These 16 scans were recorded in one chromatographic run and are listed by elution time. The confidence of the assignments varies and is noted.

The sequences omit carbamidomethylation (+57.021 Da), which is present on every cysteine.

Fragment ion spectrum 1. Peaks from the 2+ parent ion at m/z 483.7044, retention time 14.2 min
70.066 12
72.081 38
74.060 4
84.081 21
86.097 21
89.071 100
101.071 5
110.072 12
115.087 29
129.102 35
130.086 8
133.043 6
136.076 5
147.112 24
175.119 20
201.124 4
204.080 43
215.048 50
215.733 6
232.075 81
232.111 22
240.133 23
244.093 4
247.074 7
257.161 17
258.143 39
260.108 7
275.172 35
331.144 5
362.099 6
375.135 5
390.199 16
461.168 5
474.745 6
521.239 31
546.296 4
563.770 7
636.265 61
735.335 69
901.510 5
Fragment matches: 147.11 (y1 +K), 275.17 (y2 +Q), 390.20 (y3 +D), 521.24 (y4 +M), 636.27 (y5 +D), 735.34 (y6 +V), 232.08 (b2 +AC), 331.14 (b3 +V), 129.10 (y1-H2O), 130.09 (y1-NH3), 257.16 (y2-H2O), 258.14 (y2-NH3), 204.08 (a2), 232.11 (internal CV-CO), 244.09 (internal DQ), 247.07 (internal DM), 260.11 (internal CV), 362.10 (internal DMD), 375.14 (internal CVD), 461.17 (internal VDMD), 72.08 (imm(V)), 84.08 (imm(K-NH3)), 101.07 (imm(Q)), 133.04 (imm(C(cam)))
Best candidate: ACVDMDQK, secure
Chemical formula: C37H63N11O15S2
Theoretical neutral mass: 965.3947 Da
Bond coverage: 6 of 7

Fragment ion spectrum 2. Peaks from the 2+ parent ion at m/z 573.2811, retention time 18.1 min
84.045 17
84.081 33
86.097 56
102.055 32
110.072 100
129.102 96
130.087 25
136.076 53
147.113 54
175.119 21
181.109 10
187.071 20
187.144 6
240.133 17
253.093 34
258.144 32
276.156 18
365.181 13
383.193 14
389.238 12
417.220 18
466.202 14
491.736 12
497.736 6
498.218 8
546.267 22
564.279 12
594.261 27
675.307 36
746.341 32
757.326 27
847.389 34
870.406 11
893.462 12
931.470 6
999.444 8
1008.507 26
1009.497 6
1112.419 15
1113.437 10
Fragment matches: 147.11 (y1 +K), 276.16 (y2 +E), 389.24 (y3 +L), 893.46 (y7), 1008.51 (y8 +D), 253.09 (b2 +HD), 466.20 (b4 +NV), 594.26 (b5 +Q), 757.33 (b6 +Y), 870.41 (b7 +L), 999.44 (b8 +E), 129.10 (y1-H2O), 130.09 (y1-NH3), 258.14 (y2-H2O), 564.28 (precursor-H2O 2+), 84.05 (imm(E-H2O)), 84.08 (imm(K-NH3)), 86.10 (imm(L/I)), 102.06 (imm(E)), 110.07 (imm(H)), 136.08 (imm(Y))
Best candidate: HDNVQYLEK, secure
Chemical formula: C50H76N14O17
Theoretical neutral mass: 1144.5513 Da
Bond coverage: 7 of 8

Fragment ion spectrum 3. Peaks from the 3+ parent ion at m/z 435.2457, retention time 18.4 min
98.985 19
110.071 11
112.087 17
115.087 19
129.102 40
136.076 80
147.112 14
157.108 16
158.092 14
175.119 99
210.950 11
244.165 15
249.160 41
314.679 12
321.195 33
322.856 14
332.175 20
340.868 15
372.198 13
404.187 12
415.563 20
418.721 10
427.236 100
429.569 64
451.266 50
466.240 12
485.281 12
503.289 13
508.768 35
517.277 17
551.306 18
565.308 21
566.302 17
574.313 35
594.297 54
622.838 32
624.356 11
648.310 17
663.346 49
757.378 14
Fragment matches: 175.12 (y1 +R), 451.27 (y3 +YL), 663.35 (y5 +PD), 332.18 (y5 2+), 574.31 (y9 2+), 372.20 (b3 +RQS), 485.28 (b4 +L), 321.20 (b5 2+ +R), 427.24 (b7 2+ +PD), 508.77 (b8 2+ +Y), 565.31 (b9 2+ +L), 157.11 (y1-H2O), 158.09 (y1-NH3), 624.36 (b5-NH3), 418.72 (b7-NH3 2+), 429.57 (precursor-NH3 3+), 112.09 (imm(R-NH3)), 136.08 (imm(Y))
Best candidate: RQSLRPDYLR, secure
Chemical formula: C56H94N20O16
Theoretical neutral mass: 1302.7157 Da
Bond coverage: 7 of 9

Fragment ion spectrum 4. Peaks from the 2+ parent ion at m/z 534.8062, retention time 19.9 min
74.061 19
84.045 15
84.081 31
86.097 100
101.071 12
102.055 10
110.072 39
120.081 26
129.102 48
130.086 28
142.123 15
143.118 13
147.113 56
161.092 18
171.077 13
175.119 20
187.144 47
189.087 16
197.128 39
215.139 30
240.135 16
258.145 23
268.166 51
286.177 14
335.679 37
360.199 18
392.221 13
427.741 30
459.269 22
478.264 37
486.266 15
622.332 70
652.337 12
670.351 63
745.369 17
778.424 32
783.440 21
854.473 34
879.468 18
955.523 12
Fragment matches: 147.11 (y1 +K), 670.35 (y6), 335.68 (y6 2+), 783.44 (y7 +L), 392.22 (y7 2+), 854.47 (y8 +A), 427.74 (y8 2+), 955.52 (y9 +T), 478.26 (y9 2+), 215.14 (b2 +LT), 286.18 (b3 +A), 129.10 (y1-H2O), 130.09 (y1-NH3), 258.15 (y2-H2O), 652.34 (y6-H2O), 197.13 (b2-H2O), 268.17 (b3-H2O), 187.14 (a2), 74.06 (imm(T)), 84.05 (imm(E-H2O)), 84.08 (imm(K-NH3)), 86.10 (imm(L/I)), 102.06 (imm(E)), 110.07 (imm(H))
Best candidate: LTALHGSIEK, secure
Chemical formula: C47H81N13O15
Theoretical neutral mass: 1067.5975 Da
Bond coverage: 5 of 9
Likely co-fragmented peptide: TSTGVYVANR, 2+, precursor 534.28. Ions: 175.12 (y1), 189.09 (b2), 360.20 (y3), 459.27 (y4), 622.33 (y5), 778.42 (y7), 879.47 (y8)

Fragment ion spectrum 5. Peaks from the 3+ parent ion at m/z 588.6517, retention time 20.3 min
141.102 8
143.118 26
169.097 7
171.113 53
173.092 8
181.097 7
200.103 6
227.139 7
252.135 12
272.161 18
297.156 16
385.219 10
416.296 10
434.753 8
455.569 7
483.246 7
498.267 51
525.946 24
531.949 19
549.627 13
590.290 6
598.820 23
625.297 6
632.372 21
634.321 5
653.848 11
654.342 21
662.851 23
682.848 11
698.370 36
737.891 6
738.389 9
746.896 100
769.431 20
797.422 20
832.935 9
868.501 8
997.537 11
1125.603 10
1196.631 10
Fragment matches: 416.30 (y3 +LRK), 632.37 (y5 +SE), 769.43 (y6 +H), 385.22 (y6 2+), 868.50 (y7 +V), 434.75 (y7 2+), 997.54 (y8 +E), 1125.60 (y9 +Q), 1196.63 (y10 +A), 598.82 (y10 2+), 662.85 (y11 2+ +Q), 698.37 (y12 2+ +A), 746.90 (y13 2+ +P), 498.27 (y13 3+), 797.42 (y14 2+ +T), 531.95 (y14 3+), 832.94 (y15 2+ +A), 171.11 (b2 +VA), 272.16 (b3 +T), 653.85 (y11-H2O 2+), 654.34 (y11-NH3 2+), 737.89 (y13-H2O 2+), 738.39 (y13-NH3 2+), 143.12 (a2), 141.10 (internal PA-CO), 169.10 (internal PA), 173.09 (internal AT), 200.10 (internal AQ), 297.16 (internal PAQ), 625.30 (internal PAQAQE)
Best candidate: VATPAQAQEVHSELRK, secure
Chemical formula: C75H126N24O25
Theoretical neutral mass: 1762.9326 Da
Bond coverage: 12 of 15

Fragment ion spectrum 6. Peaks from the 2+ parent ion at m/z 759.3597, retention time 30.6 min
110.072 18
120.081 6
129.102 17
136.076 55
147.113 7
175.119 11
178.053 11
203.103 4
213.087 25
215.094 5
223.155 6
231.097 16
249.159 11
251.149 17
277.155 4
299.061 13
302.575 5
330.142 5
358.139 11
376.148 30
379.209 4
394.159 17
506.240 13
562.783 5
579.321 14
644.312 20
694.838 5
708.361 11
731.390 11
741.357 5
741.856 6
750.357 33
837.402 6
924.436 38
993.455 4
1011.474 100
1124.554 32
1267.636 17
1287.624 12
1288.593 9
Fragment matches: 147.11 (y1 +K), 579.32 (y4 +FRE), 708.36 (y5 +E), 837.40 (y6 +E), 924.44 (y7 +S), 1011.47 (y8 +S), 506.24 (y8 2+), 1124.55 (y9 +L), 562.78 (y9 2+), 1287.62 (y10 +Y), 644.31 (y10 2+), 694.84 (y11 2+ +T), 231.10 (b2 +ET), 394.16 (b3 +Y), 129.10 (y1-H2O), 993.46 (y8-H2O), 213.09 (b2-H2O), 376.15 (b3-H2O), 203.10 (a2), 750.36 (precursor-H2O 2+), 249.16 (internal YL-CO), 277.16 (internal YL), 120.08 (imm(F)), 136.08 (imm(Y))
Best candidate: ETYLSSEEFREK, secure
Chemical formula: C66H100N16O25
Theoretical neutral mass: 1516.7046 Da
Bond coverage: 9 of 11

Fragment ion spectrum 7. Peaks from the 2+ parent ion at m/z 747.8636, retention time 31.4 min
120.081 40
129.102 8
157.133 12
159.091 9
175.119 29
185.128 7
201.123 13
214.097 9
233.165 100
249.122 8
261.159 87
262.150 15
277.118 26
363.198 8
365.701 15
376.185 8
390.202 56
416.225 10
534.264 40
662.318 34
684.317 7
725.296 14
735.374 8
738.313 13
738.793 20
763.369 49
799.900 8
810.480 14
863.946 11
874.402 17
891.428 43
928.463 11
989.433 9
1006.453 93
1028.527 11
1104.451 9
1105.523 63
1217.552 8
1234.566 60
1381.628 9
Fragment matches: 175.12 (y1 +R), 262.15 (y2 +S), 363.20 (y3 +T), 534.26 (y5 +GN), 662.32 (y6 +Q), 763.37 (y7 +T), 891.43 (y8 +Q), 1006.45 (y9 +D), 1105.52 (y10 +V), 1234.57 (y11 +E), 1381.63 (y12 +F), 261.16 (b2 +LF), 390.20 (b3 +E), 874.40 (y8-NH3), 989.43 (y9-NH3), 233.17 (a2), 249.12 (internal FE-CO), 277.12 (internal FE), 376.19 (internal FEV), 120.08 (imm(F))
Best candidate: LFEVDQTQGNTSR, secure
Chemical formula: C62H99N19O24
Theoretical neutral mass: 1493.7110 Da
Bond coverage: 11 of 12

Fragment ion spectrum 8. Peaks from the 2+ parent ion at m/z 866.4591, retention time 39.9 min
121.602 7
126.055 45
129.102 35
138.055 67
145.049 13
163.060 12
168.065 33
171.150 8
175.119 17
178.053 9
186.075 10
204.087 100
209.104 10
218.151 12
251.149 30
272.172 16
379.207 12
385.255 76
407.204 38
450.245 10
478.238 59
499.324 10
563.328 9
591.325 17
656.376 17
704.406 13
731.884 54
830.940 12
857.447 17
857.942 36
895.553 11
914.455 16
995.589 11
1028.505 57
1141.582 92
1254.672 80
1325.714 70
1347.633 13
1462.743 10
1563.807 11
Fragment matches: 175.12 (y1 +R), 272.17 (y2 +P), 385.26 (y3 +L), 656.38 (y6 +GVD), 914.46 (y8 +EE), 1028.51 (y9 +N), 1141.58 (y10 +L), 1254.67 (y11 +L), 1325.71 (y12 +A), 1462.74 (y13 +H), 731.88 (y13 2+), 1563.81 (y14 +T), 830.94 (y15 2+ +P), 407.20 (b4), 478.24 (b5 +A), 591.33 (b6 +L), 704.41 (b7 +L), 1347.63 (b13), 379.21 (a4), 450.25 (a5), 563.33 (a6), 857.45 (precursor-H2O 2+), 857.94 (precursor-NH3 2+), 209.10 (internal HA)
Best candidate: APTHALLNEEGVDLPR, uncertain or APTHAILNEEGVDLPR, uncertain
These differ only by I and L, which have the same mass.

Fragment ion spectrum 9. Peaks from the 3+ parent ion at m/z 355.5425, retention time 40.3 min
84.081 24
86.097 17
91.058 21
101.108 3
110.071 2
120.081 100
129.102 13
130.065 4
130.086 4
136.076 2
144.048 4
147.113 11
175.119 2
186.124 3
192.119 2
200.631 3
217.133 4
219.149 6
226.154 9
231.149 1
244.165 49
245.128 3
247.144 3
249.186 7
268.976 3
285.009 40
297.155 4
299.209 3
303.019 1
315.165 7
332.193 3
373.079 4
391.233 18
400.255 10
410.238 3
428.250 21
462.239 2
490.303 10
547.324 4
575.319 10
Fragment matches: 147.11 (y1 +K), 244.17 (y2 +P), 391.23 (y3 +F), 490.30 (y4 +V), 186.12 (b2 +KG), 315.17 (b3 +E), 428.25 (b4 +I), 575.32 (b5 +F), 129.10 (y1-H2O), 130.09 (y1-NH3), 226.15 (y2-H2O), 297.16 (b3-H2O), 410.24 (b4-H2O), 101.11 (a1), 400.26 (a4), 547.32 (a5), 217.13 (internal FP-CO), 219.15 (internal FV-CO), 245.13 (internal FP), 247.14 (internal FV), 84.08 (imm(K-NH3)), 86.10 (imm(L/I)), 120.08 (imm(F))
Best candidate: KGEIFVFPK, secure
Chemical formula: C53H81N11O12
Theoretical neutral mass: 1063.6066 Da
Bond coverage: 7 of 8

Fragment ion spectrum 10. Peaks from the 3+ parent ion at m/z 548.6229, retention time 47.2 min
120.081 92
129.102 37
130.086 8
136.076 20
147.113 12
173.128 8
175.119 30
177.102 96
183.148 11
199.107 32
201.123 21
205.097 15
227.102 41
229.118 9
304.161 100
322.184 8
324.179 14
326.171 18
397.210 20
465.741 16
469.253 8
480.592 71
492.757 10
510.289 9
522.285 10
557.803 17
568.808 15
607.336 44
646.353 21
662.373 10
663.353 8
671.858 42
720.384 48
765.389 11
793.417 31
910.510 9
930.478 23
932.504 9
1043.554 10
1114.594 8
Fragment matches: 175.12 (y1 +R), 304.16 (y2 +E), 646.35 (y5 +VKD), 793.42 (y6 +F), 397.21 (y6 2+), 930.48 (y7 +H), 465.74 (y7 2+), 1043.55 (y8 +L), 522.29 (y8 2+), 1114.59 (y9 +A), 557.80 (y9 2+), 607.34 (y10 2+ +V), 671.86 (y11 2+ +E), 720.38 (y12 2+ +P), 480.59 (y12 3+), 205.10 (b2 +GF), 177.10 (a2), 199.11 (internal PE-CO), 201.12 (internal EV-CO), 227.10 (internal PE), 229.12 (internal EV), 322.18 (internal ALH), 326.17 (internal PEV), 469.25 (internal ALHF), 510.29 (internal PEVAL), 120.08 (imm(F))
Best candidate: GFPEVALHFVKDER, secure
Chemical formula: C76H114N20O21
Theoretical neutral mass: 1642.8467 Da
Bond coverage: 10 of 13

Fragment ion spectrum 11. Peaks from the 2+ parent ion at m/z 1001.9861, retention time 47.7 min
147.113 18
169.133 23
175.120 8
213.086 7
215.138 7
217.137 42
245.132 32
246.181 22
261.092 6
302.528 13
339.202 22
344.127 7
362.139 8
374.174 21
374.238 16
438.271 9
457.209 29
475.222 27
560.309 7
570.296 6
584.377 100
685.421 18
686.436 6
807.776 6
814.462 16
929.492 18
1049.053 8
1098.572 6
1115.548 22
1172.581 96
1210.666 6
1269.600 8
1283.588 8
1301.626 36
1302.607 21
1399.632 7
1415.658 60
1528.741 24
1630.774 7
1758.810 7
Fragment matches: 147.11 (y1 +K), 246.18 (y2 +V), 374.24 (y3 +Q), 584.38 (y5 +PL), 685.42 (y6 +T), 814.46 (y7 +E), 929.49 (y8 +D), 1115.55 (y10 +GE), 1172.58 (y11 +G), 1301.63 (y12 +E), 1415.66 (y13 +N), 1528.74 (y14 +L), 1758.81 (y16 +ET), 245.13 (b2 +LM), 374.17 (b3 +E), 475.22 (b4 +T), 1283.59 (y12-H2O), 457.21 (b4-H2O), 570.30 (b5-H2O), 217.14 (a2), 215.14 (internal TL), 261.09 (internal ME), 339.20 (internal PLQ), 344.13 (internal MET-H2O), 362.14 (internal MET), 438.27 (internal PLQV)
Best candidate: LMETLNEGGEDETPLQVK, secure
Chemical formula: C84H139N21O33S
Theoretical neutral mass: 2001.9565 Da
Bond coverage: 14 of 17

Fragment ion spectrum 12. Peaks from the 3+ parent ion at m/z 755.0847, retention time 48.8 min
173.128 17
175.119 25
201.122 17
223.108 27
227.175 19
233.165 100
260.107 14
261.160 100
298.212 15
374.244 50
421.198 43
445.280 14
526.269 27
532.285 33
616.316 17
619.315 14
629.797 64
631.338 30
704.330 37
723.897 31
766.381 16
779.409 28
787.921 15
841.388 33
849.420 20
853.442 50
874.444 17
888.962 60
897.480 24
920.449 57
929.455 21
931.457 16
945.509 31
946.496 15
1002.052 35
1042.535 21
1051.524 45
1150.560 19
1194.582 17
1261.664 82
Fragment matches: 175.12 (y1 +R), 532.29 (y5), 704.33 (y7 +GD), 841.39 (y8 +H), 421.20 (y8 2+), 1051.52 (y10 +PI), 526.27 (y10 2+), 1261.66 (y12 +PL), 631.34 (y12 2+), 723.90 (y14 2+ +GK), 787.92 (y15 2+ +Q), 853.44 (y16 2+ +M), 888.96 (y17 2+ +A), 945.51 (y18 2+ +L), 1002.05 (y19 2+ +L), 261.16 (b2 +FI), 374.24 (b3 +L), 779.41 (y15-NH3 2+), 233.17 (a2), 227.18 (internal IL), 260.11 (internal MQ), 298.21 (internal LLA)
Best candidate: FILLAMQGKPLPIHGDGSNVR, secure
Chemical formula: C102H167N29O27S
Theoretical neutral mass: 2262.2307 Da
Bond coverage: 12 of 20

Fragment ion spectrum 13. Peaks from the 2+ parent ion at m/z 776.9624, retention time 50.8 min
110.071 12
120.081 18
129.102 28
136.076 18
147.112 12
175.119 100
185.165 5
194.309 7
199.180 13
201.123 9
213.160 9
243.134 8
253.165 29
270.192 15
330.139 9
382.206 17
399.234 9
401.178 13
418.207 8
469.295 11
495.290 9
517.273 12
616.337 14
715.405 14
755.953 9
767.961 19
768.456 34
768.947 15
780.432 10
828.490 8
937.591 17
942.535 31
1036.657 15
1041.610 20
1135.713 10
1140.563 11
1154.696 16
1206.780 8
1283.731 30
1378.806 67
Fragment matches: 175.12 (y1 +R), 418.21 (y4 +AGD), 517.27 (y5 +V), 616.34 (y6 +V), 715.41 (y7 +V), 828.49 (y8 +L), 942.54 (y9 +N), 1041.61 (y10 +V), 1154.70 (y11 +L), 1283.73 (y12 +E), 270.19 (b2 +LR), 399.23 (b3 +E), 937.59 (b8), 469.30 (b8 2+), 1036.66 (b9 +V), 1135.71 (b10 +V), 1206.78 (b11 +A), 1378.81 (b13 +GD), 330.14 (y3-NH3), 401.18 (y4-NH3), 253.17 (b2-NH3), 382.21 (b3-NH3), 495.29 (b4-NH3), 767.96 (precursor-H2O 2+), 768.46 (precursor-NH3 2+), 185.17 (internal LV-CO), 213.16 (internal LV), 243.13 (internal EL)
Best candidate: LRELVNLVVVAGDR, secure
Chemical formula: C68H121N21O20
Theoretical neutral mass: 1551.9097 Da
Bond coverage: 11 of 13

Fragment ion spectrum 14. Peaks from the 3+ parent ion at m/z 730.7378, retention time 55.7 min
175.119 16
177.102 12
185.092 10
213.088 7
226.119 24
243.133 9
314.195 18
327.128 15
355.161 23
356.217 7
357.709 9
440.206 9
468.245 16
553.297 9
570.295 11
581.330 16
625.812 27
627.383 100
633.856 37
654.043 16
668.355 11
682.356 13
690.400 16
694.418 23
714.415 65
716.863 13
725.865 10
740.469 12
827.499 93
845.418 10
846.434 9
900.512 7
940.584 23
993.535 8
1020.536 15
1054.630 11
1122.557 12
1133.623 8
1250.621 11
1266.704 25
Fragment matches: 175.12 (y1 +R), 627.38 (y5), 314.20 (y5 2+), 740.47 (y6 +L), 827.50 (y7 +S), 940.58 (y8 +L), 1122.56 (b9), 1250.62 (b10 +Q), 625.81 (b10 2+), 682.36 (b11 2+ +L), 725.87 (b12 2+ +S), 716.86 (b12-H2O 2+), 177.10 (a2), 243.13 (internal LE), 356.22 (internal ILE)
Best candidate: GFIKRDEFEQLSLPILER, probable
Chemical formula: C100H160N26O29
Theoretical neutral mass: 2189.1845 Da
Bond coverage: 6 of 17

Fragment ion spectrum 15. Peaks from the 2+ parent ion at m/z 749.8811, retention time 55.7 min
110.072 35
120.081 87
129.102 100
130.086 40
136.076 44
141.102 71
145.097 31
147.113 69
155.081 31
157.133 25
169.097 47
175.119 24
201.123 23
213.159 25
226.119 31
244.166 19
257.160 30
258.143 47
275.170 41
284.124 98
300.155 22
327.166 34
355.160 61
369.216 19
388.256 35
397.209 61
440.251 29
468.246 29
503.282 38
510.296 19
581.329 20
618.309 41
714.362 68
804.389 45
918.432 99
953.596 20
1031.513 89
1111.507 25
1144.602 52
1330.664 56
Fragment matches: 147.11 (y1 +K), 275.17 (y2 +Q), 388.26 (y3 +I), 503.28 (y4 +D), 618.31 (y5 +D), 804.39 (y6 +W), 918.43 (y7 +N), 1031.51 (y8 +L), 1144.60 (y9 +L), 1330.66 (y11 +GE), 714.36 (y12 2+ +P), 169.10 (b2 +AP), 226.12 (b3 +G), 355.16 (b4 +E), 468.25 (b5 +L), 581.33 (b6 +L), 1111.51 (b10), 129.10 (y1-H2O), 130.09 (y1-NH3), 257.16 (y2-H2O), 258.14 (y2-NH3), 141.10 (a2), 327.17 (a4), 440.25 (a5), 155.08 (internal PG), 284.12 (internal PGE), 300.16 (internal GEL), 397.21 (internal PGEL), 510.30 (internal PGELL)
Best candidate: APGELLNWDDIQK, secure
Chemical formula: C67H103N17O22
Theoretical neutral mass: 1497.7464 Da
Bond coverage: 12 of 12

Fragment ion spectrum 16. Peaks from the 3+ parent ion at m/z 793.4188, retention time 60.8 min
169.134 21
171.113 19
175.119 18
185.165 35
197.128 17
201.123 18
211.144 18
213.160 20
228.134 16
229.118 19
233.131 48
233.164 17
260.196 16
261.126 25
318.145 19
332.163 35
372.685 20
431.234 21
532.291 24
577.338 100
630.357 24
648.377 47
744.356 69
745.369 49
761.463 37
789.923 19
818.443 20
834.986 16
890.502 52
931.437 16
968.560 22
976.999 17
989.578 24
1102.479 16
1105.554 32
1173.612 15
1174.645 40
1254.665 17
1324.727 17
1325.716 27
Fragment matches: 260.20 (y2 +LK), 577.34 (y5 +PGY), 648.38 (y6 +A), 761.46 (y7 +L), 890.50 (y8 +E), 989.58 (y9 +V), 1174.65 (y12 +GGA), 171.11 (b2 +VA), 228.13 (b3 +G), 1105.55 (b11), 318.15 (internal PGY), 431.23 (internal PGYL)
Best candidate: VAGFIAETMQGVGGAVELAPGYLK, probable
Chemical formula: C108H172N26O32S
Theoretical neutral mass: 2377.2352 Da
Bond coverage: 10 of 23

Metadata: Proteins were subjected to digestion with trypsin. The data come from Q Exactive HF.